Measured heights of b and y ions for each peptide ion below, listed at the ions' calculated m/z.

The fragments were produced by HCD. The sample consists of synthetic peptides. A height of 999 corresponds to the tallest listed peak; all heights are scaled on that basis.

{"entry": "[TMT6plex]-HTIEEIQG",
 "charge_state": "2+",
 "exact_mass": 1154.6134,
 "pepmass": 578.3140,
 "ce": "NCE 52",
 "ms2": {"367.229": [999, "b1"], "468.277": [969, "b2"], "710.403": [360, "b4"], "581.361": [270, "b3"], "204.098": [80, "y2"], "839.446": [60, "b5"], "355.705": [40, "b4²⁺"]}}

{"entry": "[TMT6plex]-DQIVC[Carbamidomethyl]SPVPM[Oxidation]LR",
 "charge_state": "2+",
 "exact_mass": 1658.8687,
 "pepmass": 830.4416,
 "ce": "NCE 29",
 "ms2": {"345.197": [999, "b1"], "473.256": [779, "b2"], "586.340": [669, "b3"], "685.408": [559, "b4"], "1128.592": [509, "b8"], "175.119": [490, "y1"], "932.471": [350, "b6"], "845.439": [310, "b5"], "532.291": [170, "y4"], "975.475": [150, "y8"], "815.444": [140, "y7"], "288.203": [130, "y2"], "1074.543": [130, "y9"], "1029.524": [60, "b7"], "1315.686": [60, "y11"], "1187.628": [50, "y10"], "1485.764": [40, "b11"]}}

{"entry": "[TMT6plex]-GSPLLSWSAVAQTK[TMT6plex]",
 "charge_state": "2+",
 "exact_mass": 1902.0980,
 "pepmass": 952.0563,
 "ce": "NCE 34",
 "ms2": {"374.224": [999, "b2"], "676.419": [888, "y4"], "697.445": [777, "b5"], "584.361": [666, "b4"], "376.276": [555, "y1"], "477.323": [555, "y2"], "933.557": [555, "y7"], "1206.668": [555, "y9"], "605.382": [444, "y3"], "784.477": [444, "b6"], "775.488": [333, "y5"], "846.525": [333, "y6"], "1119.636": [333, "y8"], "1227.693": [333, "b10"], "287.192": [222, "b1"], "970.556": [222, "b7"], "1057.588": [222, "b8"], "1128.625": [222, "b9"], "1298.731": [222, "b11"], "1319.752": [222, "y10"], "1529.889": [222, "y12"]}}

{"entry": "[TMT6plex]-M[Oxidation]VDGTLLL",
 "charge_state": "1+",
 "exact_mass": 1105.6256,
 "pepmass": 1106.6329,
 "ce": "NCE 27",
 "ms2": {"975.538": [999, "b7"], "591.301": [849, "b3"], "862.454": [799, "b6"], "749.370": [430, "b5"], "476.274": [250, "b2"], "377.206": [240, "b1"], "358.270": [120, "y3"], "648.322": [100, "b4"], "730.435": [20, "y7"], "631.366": [10, "y6"]}}

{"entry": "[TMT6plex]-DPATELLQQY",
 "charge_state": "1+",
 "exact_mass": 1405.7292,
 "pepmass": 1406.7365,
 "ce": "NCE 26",
 "ms2": {"969.545": [999, "b7"], "1097.604": [909, "b8"], "1225.663": [729, "b9"], "856.461": [689, "b6"], "743.377": [400, "b5"], "1062.547": [360, "y9"], "345.197": [220, "b1"], "513.287": [100, "b3"], "614.335": [100, "b4"], "438.198": [20, "y3"], "310.140": [10, "y2"], "442.250": [10, "b2"], "664.366": [10, "y5"]}}